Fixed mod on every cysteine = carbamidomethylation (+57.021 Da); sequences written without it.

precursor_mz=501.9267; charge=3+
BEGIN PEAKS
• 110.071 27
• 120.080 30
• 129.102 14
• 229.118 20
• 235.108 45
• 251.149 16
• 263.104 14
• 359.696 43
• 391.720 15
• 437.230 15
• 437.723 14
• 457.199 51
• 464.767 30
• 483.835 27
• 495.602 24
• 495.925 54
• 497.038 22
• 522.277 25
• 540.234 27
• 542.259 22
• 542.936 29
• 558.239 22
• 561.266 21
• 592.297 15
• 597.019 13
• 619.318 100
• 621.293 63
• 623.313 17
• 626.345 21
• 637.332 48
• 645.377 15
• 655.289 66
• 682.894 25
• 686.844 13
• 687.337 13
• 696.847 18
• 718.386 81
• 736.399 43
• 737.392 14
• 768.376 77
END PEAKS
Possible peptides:
* LDDVDPLVATNFGK | good, 90%
Modifications: none | Molecular formula: C67H106N16O23 | Monoisotopic mass: 1502.7617 Da | Bond coverage: 5 of 13 | Neutral mass: 1502.758 Da | Order not shown by the fragments: L1-D2, D3-D5, A9-K14
Fragment matches:
637.332 y6
736.399 y7
229.118 b2
558.239 b5
655.289 b6
768.376 b7
129.102 y1-H2O
619.318 y6-H2O
718.386 y7-H2O
359.696 y7-H2O++
464.767 y9-H2O++
522.277 y10-H2O++
686.844 y13-H2O++
687.337 y13-NH3++
540.234 b5-H2O
495.925 p-H2O+++
120.080 immonium F

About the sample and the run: The sample: run type: standard. Fragmentation used: HCD. No biological sample was used; the peptides were synthesised.